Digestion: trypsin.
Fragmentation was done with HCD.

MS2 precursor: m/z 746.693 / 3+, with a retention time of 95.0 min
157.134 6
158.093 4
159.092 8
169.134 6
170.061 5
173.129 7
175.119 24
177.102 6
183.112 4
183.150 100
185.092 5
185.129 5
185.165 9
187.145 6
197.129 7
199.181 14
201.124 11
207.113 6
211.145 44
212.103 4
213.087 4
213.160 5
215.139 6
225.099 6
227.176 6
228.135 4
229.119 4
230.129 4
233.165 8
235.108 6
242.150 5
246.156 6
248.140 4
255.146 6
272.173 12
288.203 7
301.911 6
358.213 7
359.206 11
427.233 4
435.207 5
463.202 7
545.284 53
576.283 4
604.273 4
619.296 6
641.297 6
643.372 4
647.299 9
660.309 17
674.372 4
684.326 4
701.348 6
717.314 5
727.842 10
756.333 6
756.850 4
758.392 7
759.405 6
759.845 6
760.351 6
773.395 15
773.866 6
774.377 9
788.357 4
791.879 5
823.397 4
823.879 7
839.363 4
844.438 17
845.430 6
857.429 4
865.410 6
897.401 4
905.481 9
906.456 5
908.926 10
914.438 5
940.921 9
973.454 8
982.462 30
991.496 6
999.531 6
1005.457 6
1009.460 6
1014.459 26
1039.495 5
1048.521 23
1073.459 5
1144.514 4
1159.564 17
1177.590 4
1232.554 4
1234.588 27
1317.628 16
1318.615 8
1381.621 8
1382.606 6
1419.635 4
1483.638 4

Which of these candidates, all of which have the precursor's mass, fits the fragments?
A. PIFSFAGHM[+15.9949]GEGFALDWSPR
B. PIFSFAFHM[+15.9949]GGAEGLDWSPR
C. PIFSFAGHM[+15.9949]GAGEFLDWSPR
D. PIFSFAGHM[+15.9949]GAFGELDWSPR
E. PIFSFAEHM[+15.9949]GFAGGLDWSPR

Answer A: PIFSFAGHM[+15.9949]GEGFALDWSPR.

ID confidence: 90%
Fragment assignments: 175.119 is y1, 272.173 is y2, 359.206 is y3, 545.284 is y4, 660.309 is y5, 773.395 is y6, 844.438 is y7, 991.496 is y8, 1048.521 is y9, 1234.588 is y11, 1381.621 is y12, 759.845 is y13^2, 788.357 is y14^2, 823.879 is y15^2, 897.401 is y16^2, 940.921 is y17^2, 1014.459 is y18^2, 211.145 is b2, 358.213 is b3, 857.429 is b8, 158.093 is y1-NH3, 255.146 is y2-NH3, 1159.564 is y10-H2O, 1317.628 is y12-CH4SO, 727.842 is y13-CH4SO^2, 791.879 is y15-CH4SO^2, 865.410 is y16-CH4SO^2, 908.926 is y17-CH4SO^2, 982.462 is y18-CH4SO^2, 1005.457 is y18-H2O^2, 427.233 is b4-H2O, 183.150 is a2, 157.134 is internal AL-CO, 185.092 is internal SP, 185.129 is internal AL, 201.124 is internal LD-CO, 207.113 is internal FS-CO, 229.119 is internal LD, 235.108 is internal FS, 159.092 is Imm-W, 760.351 is y13^2 M+1